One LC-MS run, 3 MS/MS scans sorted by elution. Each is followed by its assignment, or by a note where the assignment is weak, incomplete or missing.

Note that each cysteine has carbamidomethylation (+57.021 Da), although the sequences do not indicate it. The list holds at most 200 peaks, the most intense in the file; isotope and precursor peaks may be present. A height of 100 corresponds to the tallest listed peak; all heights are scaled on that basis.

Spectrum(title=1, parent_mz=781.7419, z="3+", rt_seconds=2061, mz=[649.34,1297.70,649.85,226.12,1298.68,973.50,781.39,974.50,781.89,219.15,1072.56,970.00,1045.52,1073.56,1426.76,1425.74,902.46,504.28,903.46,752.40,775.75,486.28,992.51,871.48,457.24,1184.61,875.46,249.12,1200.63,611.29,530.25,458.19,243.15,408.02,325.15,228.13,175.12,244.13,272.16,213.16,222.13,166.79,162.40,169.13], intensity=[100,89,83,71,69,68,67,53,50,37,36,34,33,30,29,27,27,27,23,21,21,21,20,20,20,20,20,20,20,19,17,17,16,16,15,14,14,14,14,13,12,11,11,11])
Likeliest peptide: EFKVEANVGAPQVAYKESFTK at M+1, highly likely, 90%
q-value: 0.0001
Observed mass: 2342.204 Da (M+1 peak)
Residues the ladder does not order: E1-V4, E5-V8, G9-A10, Y15-K21
Interpreted peaks: y11++ 649.34, y11+ 1297.70, internal PQ 226.12, y8+ 973.50, y8+ M+1 974.50, y9+ 1072.56, b10+ 1045.52, y9+ M+1 1073.56, y13+ 1425.74, y7+ 902.46, b4+ 504.28, b4-H2O+ 486.28, a2+ 249.12, y10+ 1200.63, internal QV 228.13, b4-NH3++ 244.13

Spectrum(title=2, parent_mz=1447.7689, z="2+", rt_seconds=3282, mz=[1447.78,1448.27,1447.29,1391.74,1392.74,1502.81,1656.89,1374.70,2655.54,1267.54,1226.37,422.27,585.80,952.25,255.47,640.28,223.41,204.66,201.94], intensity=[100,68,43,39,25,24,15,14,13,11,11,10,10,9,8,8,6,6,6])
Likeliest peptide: KGYEVTVFEALHKPGGVLSYGIPEFR at M+1, about even, 60%
Observed mass: 2893.523 Da (M+1 peak)
Interpreted peaks: y13+ 1391.74, y13+ M+1 1392.74, b13+ 1502.81, b15+ 1656.89, b12+ 1374.70

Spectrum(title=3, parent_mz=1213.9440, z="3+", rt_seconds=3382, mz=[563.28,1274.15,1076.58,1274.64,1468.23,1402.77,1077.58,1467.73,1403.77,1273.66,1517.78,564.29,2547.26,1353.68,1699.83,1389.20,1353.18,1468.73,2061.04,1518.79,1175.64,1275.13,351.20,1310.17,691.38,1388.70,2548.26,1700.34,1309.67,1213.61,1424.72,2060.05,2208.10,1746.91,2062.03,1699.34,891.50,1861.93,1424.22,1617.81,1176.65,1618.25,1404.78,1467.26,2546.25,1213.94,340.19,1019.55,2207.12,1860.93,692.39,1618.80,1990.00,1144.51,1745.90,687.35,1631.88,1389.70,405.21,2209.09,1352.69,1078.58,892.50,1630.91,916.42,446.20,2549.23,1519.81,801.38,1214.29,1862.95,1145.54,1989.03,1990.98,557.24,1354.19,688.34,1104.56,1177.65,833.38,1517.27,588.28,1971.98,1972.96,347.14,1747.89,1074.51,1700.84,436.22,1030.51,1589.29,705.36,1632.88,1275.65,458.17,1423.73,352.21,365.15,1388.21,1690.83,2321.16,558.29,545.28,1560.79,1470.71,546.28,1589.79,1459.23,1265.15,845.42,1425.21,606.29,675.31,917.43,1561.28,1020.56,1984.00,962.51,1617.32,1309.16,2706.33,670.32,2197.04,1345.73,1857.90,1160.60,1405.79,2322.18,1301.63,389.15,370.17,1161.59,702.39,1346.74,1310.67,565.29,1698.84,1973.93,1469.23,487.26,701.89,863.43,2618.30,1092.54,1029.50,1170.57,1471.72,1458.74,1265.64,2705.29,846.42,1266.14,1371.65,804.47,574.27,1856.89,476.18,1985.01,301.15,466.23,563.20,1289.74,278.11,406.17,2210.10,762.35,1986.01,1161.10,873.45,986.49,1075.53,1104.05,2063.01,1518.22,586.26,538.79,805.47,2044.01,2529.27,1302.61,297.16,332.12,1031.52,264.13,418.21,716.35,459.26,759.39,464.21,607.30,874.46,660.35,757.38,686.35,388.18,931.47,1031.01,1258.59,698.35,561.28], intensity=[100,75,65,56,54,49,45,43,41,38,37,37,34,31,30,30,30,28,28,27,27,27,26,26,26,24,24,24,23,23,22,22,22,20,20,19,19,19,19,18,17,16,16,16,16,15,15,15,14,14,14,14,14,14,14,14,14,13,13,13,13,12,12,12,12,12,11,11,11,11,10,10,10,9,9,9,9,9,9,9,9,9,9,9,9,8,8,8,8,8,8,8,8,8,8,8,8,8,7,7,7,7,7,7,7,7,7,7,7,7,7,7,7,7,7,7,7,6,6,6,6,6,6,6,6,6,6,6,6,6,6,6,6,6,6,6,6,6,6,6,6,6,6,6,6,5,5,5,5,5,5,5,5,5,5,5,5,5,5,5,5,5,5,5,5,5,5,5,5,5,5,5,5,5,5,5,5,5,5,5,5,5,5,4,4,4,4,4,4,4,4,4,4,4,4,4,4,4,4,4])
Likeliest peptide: IQYGGSVSAASAPELFAQ(deam)DDIDGGLVGGASLKPDFGK at M+1, highly likely, 90%
Observed mass: 3638.810 Da (M+1 peak)
Residues the ladder does not order: I1-Q2, P13-E14, F16-A17, G24-L25, F35-K37
Interpreted peaks: y5+ 563.28, y25++ 1274.15, y11+ 1076.58, y25++ M+1 1274.64, y30++ M+1 1468.23, y15+ 1402.77, y11+ M+1 1077.58, y30++ 1467.73, y15+ M+1 1403.77, y16+ 1517.78, y5+ M+1 564.29, y25+ 2547.26, y27++ M+1 1353.68, y35++ M+1 1699.83, y28++ M+1 1389.20, y27++ 1353.18, y30++ M+2 1468.73, y16+ M+1 1518.79, y12+ 1175.64, y25++ M+2 1275.13, y3+ 351.20, y26++ M+1 1310.17, y6+ 691.38, y28++ 1388.70, y25+ M+1 2548.26, y35++ M+2 1700.34, y26++ 1309.67, parent+++ 1213.61, y29++ M+1 1424.72, y22+ 2208.10, y18+ M+1 1746.91, y35++ 1699.34, y8+ 891.50, y19+ M+1 1861.93, y29++ 1424.22, y34++ 1617.81, y12+ M+1 1176.65, y15+ M+2 1404.78, b26-NH3+ 2546.25, parent+++ M+1 1213.94, internal PEL 340.19, y10+ 1019.55, y19+ 1860.93, y6+ M+1 692.39, y20+ 1990.00, y18+ 1745.90, b7-H2O+ 687.35, y28++ M+2 1389.70, b3+ 405.21, y22+ M+1 2209.09, y11+ M+2 1078.58, y8+ M+1 892.50, y17+ 1630.91, y19+ M+2 1862.95, y27++ M+2 1354.19, y22++ 1104.56, y12+ M+2 1177.65, y31++ 1517.27, b6-H2O+ 588.28, y20-H2O+ 1971.98, y20-NH3+ 1972.96, b12-H2O+ 1074.51, y35++ M+3 1700.84, y33++ 1589.29, b7+ 705.36, y3+ M+1 352.21, internal YGGS 365.15, y35-NH3++ 1690.83, y23+ 2321.16, internal PELFA 558.29, y5-H2O+ 545.28, y32++ 1560.79, y5-H2O+ M+1 546.28, y33++ M+1 1589.79, y30-H2O++ M+1 1459.23, y25-H2O++ 1265.15, b9-H2O+ 845.42, y29++ M+2 1425.21, b6+ 606.29, b10-NH3+ 917.43, y10+ M+1 1020.56, y9+ 962.51, y14+ 1345.73, y15+ M+3 1405.79, b14-NH3+ 1301.63, y15++ M+1 702.39, y26++ M+2 1310.67, y5+ M+2 565.29, y30++ M+3 1469.23, internal PELF 487.26, y15++ 701.89, b9+ 863.43, y26+ 2618.30, b12+ 1092.54, y30-H2O++ 1458.74, y27+ 2705.29, y7+ 804.47, internal GGSV 301.15, y4+ 466.23, internal YGG 278.11, internal QYGG 406.17, y22+ M+2 2210.10, y18++ 873.45, y20-H2O++ 986.49, y11++ 538.79, y7+ M+1 805.47, y21-NH3+ 2044.01, y25-H2O+ 2529.27, y16++ 759.39, b6+ M+1 607.30, b3-NH3+ 388.18

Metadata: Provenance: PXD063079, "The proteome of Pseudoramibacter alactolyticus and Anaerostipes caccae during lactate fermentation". The study covers Anaerostipes caccae and Pseudoramibacter alactolyticus. Recorded for this sample: material: cells; time: mid-exponential phase. enzyme=trypsin. How were the spectra acquired? On Q Exactive, using HCD.